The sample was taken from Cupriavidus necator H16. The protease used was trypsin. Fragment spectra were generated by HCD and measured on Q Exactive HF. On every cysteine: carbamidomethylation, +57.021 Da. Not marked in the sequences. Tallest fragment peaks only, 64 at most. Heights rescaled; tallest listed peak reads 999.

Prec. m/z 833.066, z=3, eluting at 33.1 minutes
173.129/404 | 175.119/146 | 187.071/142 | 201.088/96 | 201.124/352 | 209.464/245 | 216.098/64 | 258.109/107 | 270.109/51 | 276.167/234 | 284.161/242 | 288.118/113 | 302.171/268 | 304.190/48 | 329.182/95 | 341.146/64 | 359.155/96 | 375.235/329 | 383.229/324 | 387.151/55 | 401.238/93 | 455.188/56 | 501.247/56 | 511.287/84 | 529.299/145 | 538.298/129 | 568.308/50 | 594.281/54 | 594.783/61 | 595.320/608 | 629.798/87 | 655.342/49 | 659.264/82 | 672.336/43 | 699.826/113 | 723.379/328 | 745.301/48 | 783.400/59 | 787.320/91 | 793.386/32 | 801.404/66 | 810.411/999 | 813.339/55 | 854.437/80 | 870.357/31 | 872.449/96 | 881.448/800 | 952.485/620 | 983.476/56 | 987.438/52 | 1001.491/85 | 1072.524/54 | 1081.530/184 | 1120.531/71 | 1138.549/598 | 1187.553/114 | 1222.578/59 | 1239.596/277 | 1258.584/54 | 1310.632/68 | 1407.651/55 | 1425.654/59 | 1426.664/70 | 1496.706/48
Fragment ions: 173.13 (a2+) | 175.12 (y1+) | 187.07 (int. AD) | 201.09 (int. AE) | 201.12 (b2+) | 216.10 (int. SQ) | 258.11 (int. ADA) | 270.11 (int. DAT-H2O) | 276.17 (y2+) | 284.16 (b3-H2O+) | 288.12 (int. DAT) | 302.17 (b3+) | 329.18 (int. TVQ) | 359.16 (int. ADAT) | 375.24 (y3+) | 383.23 (b4-H2O+) | 387.15 (int. AEAD) | 401.24 (b4+) | 511.29 (b5-H2O+) | 529.30 (b5+) | 538.30 (y4+) | 568.31 (b6-H2O+) | 595.32 (y5+) | 655.34 (b7-H2O+) | 723.38 (y6+) | 783.40 (b8-H2O+) | 793.39 (y7-NH3+) | 801.40 (b8+) | 810.41 (y7+) | 854.44 (b9-H2O+) | 872.45 (b9+) | 881.45 (y8+) | 952.49 (y9+) | 983.48 (b10-H2O+) | 1001.49 (b10+) | 1072.52 (b11+) | 1081.53 (y10+) | 1120.53 (y11-H2O+) | 1138.55 (y11+) | 1187.55 (b12+) | 1222.58 (y12-NH3+) | 1239.60 (y12+) | 1258.58 (b13+) | 1310.63 (y13+) | 1407.65 (y14-H2O+) | 1425.65 (y14+) | 1426.66 (y14+ iso1) | 1496.71 (y15+)
Candidates, best first: {"TVTVQGSQAEADATGEAASQGYVTR": "very high"}
Modified residues: none; Monoisotopic mass: 2496.1728 Da; Share of listed intensity explained: 89%; Neutral mass: 2496.176 Da; Residues the ladder does not order: T1-V2, G6-Q8